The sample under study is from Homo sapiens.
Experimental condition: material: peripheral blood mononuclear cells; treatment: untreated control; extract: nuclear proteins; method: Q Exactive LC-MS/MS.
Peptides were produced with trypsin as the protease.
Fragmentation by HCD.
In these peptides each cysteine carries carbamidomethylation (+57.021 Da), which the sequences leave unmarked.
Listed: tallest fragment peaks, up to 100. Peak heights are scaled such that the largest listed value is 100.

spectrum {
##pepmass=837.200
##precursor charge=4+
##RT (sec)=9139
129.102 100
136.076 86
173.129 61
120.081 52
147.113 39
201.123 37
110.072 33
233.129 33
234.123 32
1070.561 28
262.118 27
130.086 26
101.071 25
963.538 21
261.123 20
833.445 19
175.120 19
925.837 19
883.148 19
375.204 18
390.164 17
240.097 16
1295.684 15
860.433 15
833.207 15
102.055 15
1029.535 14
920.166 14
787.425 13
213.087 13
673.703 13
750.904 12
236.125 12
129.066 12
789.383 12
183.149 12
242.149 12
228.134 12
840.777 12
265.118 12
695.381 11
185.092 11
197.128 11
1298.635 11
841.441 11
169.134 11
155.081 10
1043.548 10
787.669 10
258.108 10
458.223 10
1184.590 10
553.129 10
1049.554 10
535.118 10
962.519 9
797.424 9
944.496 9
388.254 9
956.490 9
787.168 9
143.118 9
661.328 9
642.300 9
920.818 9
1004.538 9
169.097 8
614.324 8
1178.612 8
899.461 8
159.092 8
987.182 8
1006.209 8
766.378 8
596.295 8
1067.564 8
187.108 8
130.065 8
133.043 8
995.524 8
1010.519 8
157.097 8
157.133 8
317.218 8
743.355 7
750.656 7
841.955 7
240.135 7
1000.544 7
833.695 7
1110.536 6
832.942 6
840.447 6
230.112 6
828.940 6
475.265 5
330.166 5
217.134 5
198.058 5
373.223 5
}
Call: SLEQLQKENKELRAEAERLGHELQQAGLK - 0.90
Modifications: none
Elemental formula: C142H241N45O48
Bonds covered: 13 of 28
Organism: Homo sapiens
Ions assigned:
| m/z | ion |
|---|---|
| 147.11 | y1 +K |
| 317.22 | y3 +GL |
| 388.25 | y4 +A |
| 673.70 | y18+++ |
| 797.42 | y21+++ +NKE |
| 840.45 | y22+++ +E |
| 883.15 | y23+++ +K |
| 925.84 | y24+++ +Q |
| 963.54 | y25+++ +L |
| 1006.21 | y26+++ +Q |
| 787.17 | y27++++ +E |
| 201.12 | b2 +SL |
| 330.17 | b3 +E |
| 458.22 | b4 +Q |
| 956.49 | b8 |
| 1070.56 | b9 +N |
| 1010.52 | b26+++ |
| 1029.54 | b27+++ +G |
| 129.10 | y1-H2O |
| 130.09 | y1-NH3 |
| 944.50 | y17-H2O++ |
| 173.13 | a2 |
| 832.94 | prec-NH3++++ |
| 242.15 | internal AGL |
| 101.07 | imm Q |
| 102.06 | imm E |
| 110.07 | imm H |
| 787.43 | y27++++ 13C |
| 787.67 | y27++++ 13C2 |
| 840.78 | y22+++ 13C |